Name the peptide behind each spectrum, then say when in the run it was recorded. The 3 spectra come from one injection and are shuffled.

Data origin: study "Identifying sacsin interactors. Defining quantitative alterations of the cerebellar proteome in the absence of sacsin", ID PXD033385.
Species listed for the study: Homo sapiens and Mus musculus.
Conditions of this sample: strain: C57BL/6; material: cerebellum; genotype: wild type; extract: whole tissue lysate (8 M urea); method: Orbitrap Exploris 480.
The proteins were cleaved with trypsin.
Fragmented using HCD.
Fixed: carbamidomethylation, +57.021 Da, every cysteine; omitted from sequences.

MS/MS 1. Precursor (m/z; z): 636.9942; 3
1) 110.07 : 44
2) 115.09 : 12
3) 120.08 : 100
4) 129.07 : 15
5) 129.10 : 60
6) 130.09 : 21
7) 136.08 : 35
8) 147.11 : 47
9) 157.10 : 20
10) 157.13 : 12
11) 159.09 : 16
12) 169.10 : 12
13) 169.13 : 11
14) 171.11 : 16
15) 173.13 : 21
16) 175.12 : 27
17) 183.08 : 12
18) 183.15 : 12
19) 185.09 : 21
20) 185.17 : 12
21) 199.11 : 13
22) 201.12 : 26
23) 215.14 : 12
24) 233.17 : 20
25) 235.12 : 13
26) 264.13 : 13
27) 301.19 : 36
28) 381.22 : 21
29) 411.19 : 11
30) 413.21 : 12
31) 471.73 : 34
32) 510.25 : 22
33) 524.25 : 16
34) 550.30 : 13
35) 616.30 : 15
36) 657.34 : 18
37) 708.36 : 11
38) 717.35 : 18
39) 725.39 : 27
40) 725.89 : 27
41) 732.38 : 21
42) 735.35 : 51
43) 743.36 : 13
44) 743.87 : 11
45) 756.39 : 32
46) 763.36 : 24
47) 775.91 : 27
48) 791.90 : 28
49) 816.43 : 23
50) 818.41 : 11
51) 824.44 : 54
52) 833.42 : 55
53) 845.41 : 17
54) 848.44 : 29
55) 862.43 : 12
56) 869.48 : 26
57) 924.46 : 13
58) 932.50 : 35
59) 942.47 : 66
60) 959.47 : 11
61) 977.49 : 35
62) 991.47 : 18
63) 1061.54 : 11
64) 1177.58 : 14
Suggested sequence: HPQFPAGLEVTDEVLEK
Certainty: 0.99
Ion assignments: 120.08 is Imm-F, 129.10 is y1-H2O, 833.42 is y7, 735.35 is b7, 147.11 is y1, 110.07 is Imm-H, 932.50 is y8, 977.49 is b9, 848.44 is b8, 510.25 is b4, 732.38 is y6, 130.09 is y1-NH3, 717.35 is b7-H2O, 1177.58 is b11, 235.12 is b2, 1061.54 is y9, 959.47 is b9-H2O
Elution time: 57.1 minutes

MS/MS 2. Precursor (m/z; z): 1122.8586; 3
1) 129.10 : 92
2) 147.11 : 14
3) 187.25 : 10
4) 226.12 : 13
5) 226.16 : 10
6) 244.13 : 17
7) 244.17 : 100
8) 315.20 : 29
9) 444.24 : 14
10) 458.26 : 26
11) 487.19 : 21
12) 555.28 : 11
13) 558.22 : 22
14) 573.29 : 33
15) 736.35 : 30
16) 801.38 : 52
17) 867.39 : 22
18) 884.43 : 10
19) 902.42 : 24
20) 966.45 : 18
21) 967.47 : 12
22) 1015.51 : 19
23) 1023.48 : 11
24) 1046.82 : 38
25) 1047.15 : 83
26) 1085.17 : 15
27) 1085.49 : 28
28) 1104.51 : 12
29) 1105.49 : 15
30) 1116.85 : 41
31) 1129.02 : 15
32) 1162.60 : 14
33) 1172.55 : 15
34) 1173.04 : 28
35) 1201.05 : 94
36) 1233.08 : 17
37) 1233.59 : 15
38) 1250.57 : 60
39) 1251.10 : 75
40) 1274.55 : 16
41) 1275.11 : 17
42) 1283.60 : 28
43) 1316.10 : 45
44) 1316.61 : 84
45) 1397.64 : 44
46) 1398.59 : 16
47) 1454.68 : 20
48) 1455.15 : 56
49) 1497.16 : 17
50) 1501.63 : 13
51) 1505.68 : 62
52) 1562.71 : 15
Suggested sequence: IDKTDYMVGSYGPRAEEYEFLTPMEEAPK
Certainty: 0.99
Ion assignments: 244.17 is y2, 1201.05 is y21++, 129.10 is y1-H2O, 1316.61 is y23++ isotope, 1047.15 is y27+++ isotope, 1505.68 is y26++, 1250.57 is y22++, 1455.15 is y25++, 801.38 is y7, 1316.10 is y23++, 1397.64 is b24++, 1116.85 is precursor-H2O+++, 1046.82 is y27+++, 573.29 is b5, 736.35 is b6, 315.20 is y3, 1283.60 is b22++, 1173.04 is y20++ isotope, 458.26 is b4, 902.42 is y8, 867.39 is b7, 558.22 is internal PMEEA, 487.19 is internal PMEE, 1454.68 is y12, 1015.51 is y9, 966.45 is b8, 1233.08 is b21++, 1497.16 is y26-NH3++, 1172.55 is y20++, 1129.02 is y19++, 147.11 is y1, 1162.60 is y10, 444.24 is y4, 1023.48 is b9, 555.28 is b5-H2O, 884.43 is y8-H2O, 226.16 is y2-H2O
Elution time: 62.4 minutes

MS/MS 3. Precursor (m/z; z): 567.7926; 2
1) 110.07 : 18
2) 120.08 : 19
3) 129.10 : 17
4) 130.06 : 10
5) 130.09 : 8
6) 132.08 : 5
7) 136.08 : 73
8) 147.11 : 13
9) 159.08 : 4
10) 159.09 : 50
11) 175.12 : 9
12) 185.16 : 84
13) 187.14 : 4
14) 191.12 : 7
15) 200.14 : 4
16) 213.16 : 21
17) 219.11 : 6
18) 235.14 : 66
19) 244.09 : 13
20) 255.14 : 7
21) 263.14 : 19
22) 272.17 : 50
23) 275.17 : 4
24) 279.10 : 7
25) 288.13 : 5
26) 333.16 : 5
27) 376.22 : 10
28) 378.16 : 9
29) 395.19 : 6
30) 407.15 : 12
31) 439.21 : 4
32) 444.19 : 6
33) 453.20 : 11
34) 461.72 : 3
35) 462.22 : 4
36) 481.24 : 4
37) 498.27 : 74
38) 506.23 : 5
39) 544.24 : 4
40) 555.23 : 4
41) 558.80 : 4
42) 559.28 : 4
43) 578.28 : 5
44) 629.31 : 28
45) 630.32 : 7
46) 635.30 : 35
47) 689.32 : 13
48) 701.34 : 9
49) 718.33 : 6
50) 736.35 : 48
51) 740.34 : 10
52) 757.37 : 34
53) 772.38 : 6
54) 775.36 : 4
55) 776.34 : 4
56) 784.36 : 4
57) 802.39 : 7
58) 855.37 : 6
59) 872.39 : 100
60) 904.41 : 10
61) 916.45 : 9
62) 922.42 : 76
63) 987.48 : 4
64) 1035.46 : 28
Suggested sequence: VIWTGSDTQK
Certainty: 0.99
Ion assignments: 185.16 is a2, 922.42 is y8, 159.09 is Imm-W, 736.35 is y7, 635.30 is y6, 213.16 is b2, 129.10 is y1-H2O, 147.11 is y1, 453.20 is y8-NH3++, 904.41 is y8-H2O, 376.22 is y3, 130.09 is y1-NH3, 718.33 is y7-H2O, 578.28 is y5, 275.17 is y2, 462.22 is y8++ isotope, 559.28 is precursor-NH3++, 461.72 is y8++
Elution time: 27.0 minutes